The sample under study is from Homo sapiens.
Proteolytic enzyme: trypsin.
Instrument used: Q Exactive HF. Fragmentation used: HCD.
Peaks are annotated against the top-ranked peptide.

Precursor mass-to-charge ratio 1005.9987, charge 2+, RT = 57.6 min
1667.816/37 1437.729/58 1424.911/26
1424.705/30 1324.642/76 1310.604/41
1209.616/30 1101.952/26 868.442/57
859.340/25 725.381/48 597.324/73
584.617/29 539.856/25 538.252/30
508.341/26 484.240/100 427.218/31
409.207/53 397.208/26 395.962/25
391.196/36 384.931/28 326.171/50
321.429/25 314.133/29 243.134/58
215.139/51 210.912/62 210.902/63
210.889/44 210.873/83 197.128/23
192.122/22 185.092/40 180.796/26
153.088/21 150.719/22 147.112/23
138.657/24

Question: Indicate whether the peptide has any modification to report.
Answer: Yes. What should be reported: methylation on E11.

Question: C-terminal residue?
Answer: Lysine [K].

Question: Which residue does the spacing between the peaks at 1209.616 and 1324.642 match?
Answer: The gap comes to 115.026. The residue that fits is aspartate (D), residue mass 115.027.

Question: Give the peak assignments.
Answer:
ion	m/z
y1	147.112
y3	397.208
y4	484.240
y5	597.324
y6	725.381
y7	868.442
y10	1209.616
y11	1324.642
y12	1437.729
y14	1667.816
b2	243.134
b3-H2O	326.171
b4-H2O	427.218
a2	215.139

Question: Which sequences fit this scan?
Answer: ELTTEIDNNIE[Methyl]QISSYK (prob. 0.90)

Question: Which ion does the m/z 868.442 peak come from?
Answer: The ion y7 accounts for m/z 868.442: the last 7 residues (EQISSYK), charge 1+.

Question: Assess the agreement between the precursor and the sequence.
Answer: A theoretical m/z of 1005.9969 puts the error at +1.7 ppm.

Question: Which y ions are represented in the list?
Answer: y1, y3, y4, y5, y6, y7, y10, y11, y12 and y14.

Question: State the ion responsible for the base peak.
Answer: At m/z 484.240 the ion is y4, which denotes the last 4 residues (SSYK), charge 1+.